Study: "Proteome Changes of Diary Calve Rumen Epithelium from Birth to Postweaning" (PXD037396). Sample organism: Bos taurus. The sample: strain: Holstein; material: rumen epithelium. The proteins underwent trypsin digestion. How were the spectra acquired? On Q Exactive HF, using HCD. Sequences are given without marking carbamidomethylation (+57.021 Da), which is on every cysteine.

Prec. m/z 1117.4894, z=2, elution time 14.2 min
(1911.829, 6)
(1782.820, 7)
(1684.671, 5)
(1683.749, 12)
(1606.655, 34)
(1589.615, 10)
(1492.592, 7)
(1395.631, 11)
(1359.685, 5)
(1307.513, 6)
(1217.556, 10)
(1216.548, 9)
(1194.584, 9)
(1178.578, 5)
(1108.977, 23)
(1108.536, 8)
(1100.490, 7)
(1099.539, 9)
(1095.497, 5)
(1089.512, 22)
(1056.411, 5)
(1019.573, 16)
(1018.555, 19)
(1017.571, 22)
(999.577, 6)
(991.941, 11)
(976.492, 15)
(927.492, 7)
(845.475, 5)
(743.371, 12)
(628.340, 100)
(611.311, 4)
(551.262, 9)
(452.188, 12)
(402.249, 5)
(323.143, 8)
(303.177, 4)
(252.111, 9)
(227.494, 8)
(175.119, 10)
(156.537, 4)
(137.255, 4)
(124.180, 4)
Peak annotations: 175.12 y1, 303.18 y2, 402.25 y3, 628.34 y5, 743.37 y6, 927.49 y8, 1178.58 y10, 1395.63 y12, 1683.75 y14, 1782.82 y15, 1911.83 y16, 991.94 y17^2, 252.11 b2, 323.14 b3, 452.19 b4, 551.26 b5, 1056.41 b9, 1307.51 b11, 1606.66 b14, 611.31 y5-17, 1589.62 b14-17, 1108.98 precursor-17^2
Candidate peptides: {"NHAEVCQGCHNAIDPEVQR": 0.99}
Monoisotopic mass: 2232.9753 Da
Precursor error: -4.9 ppm
Intensity explained: 61%
Protein match: Testin (TES, Q2YDE9)
Position in protein: 356-374
Stretches of unproven order: N1-H2, C6-Q7, G8-C9, H10-N11, A12-I13, P15-E16